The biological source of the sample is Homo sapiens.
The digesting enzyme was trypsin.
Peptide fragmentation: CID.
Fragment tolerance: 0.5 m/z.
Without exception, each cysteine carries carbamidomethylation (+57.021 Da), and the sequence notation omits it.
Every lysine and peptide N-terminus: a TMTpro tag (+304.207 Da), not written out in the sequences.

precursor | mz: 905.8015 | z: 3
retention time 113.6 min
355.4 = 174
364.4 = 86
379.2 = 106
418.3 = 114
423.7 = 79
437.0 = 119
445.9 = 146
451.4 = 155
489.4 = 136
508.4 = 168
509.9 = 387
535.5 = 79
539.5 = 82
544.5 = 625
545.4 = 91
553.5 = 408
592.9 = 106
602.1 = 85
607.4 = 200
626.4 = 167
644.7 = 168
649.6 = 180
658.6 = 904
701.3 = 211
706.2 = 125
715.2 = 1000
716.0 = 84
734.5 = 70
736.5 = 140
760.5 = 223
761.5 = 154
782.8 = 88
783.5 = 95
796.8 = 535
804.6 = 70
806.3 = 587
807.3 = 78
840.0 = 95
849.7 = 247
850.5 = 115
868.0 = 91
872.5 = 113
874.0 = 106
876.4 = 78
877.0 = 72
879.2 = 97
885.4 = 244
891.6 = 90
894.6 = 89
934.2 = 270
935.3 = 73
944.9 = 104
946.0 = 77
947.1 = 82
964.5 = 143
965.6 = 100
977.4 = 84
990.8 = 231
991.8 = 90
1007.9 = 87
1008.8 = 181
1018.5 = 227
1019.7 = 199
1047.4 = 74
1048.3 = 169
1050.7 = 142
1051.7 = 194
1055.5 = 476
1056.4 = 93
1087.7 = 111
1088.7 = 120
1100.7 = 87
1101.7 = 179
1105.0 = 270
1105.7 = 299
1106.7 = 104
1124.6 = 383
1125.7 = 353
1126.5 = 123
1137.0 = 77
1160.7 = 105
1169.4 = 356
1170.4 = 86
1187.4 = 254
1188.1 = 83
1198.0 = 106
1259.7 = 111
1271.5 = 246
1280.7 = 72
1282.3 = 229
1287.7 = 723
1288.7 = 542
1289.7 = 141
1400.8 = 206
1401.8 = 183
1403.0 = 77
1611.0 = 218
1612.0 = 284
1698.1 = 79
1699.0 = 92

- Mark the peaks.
  y3 +GFR (379.2), y4 +E (508.4), y5 +V (607.4), y6 +E (736.5), y8 +DL (964.5), y9 +C (1124.6), y10 +Y (1287.7), y10(2+) (644.7), y11 +L (1400.8), y13 +PL (1611.0), y13(2+) (806.3), y14 +S (1698.1), b1 +L (418.3), b2 +A (489.4), b3 +H (626.4), b4(2+) +T (364.4), b5(2+) +Y (445.9), b6(2+) +Q (509.9), b7 +S (1105.7), b7(2+) (553.5), b8(2+) +P (602.1), b9(2+) +L (658.6), b10(2+) +L (715.2), b11(2+) +Y (796.8), b12(2+) +C (876.4), b13(2+) +D (934.2), b14(2+) +L (990.8), b15(2+) +E (1055.5), b17(2+) +VE (1169.4), b18(2+) +G (1198.0), b19(2+) +F (1271.5), b7-18 (1087.7), b7-17 (1088.7), y14(2+) or y7 (849.7), y8 iso1 (965.6), b7 iso1 (1106.7), y10 iso1 (1288.7), y11 iso1 (1401.8), y14 iso1 (1699.0)

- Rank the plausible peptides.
  #1 LAHTYQSPLLYCDLEVEGFR (confidence 99%)